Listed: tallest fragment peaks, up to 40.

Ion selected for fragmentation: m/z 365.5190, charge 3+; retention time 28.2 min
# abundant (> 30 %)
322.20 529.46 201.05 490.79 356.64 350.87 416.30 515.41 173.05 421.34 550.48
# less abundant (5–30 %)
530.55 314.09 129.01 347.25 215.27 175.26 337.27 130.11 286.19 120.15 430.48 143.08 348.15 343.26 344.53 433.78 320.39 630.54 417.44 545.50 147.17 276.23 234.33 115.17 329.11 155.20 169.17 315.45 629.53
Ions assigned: y_1 at 175.26, y_2 at 322.20, y_3 at 421.34, y_4 at 550.48, y_6++ at 433.78, y_7++ at 490.79, b_2 at 115.17, b_5 at 545.50, a_3 at 201.05, imm(F) at 120.15
Best hit: GGNM(cam)KEVFR
Confidence: very low, 30%
Next best: GGNMK(cam)EVFR (very low, 25%); (cam)-GGNMKEVFR (very low, 15%)
Observed mass: 1093.535 Da

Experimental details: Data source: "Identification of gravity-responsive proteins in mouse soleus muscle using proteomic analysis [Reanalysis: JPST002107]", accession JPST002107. The biological material was derived from Mus musculus. Sample details: strain: C57BL/6J; material: soleus muscle; treatment: spaceflight. Proteins were subjected to digestion with trypsin. Run on LTQ Orbitrap Elite. The fragment scans are low resolution (about ±0.5 m/z).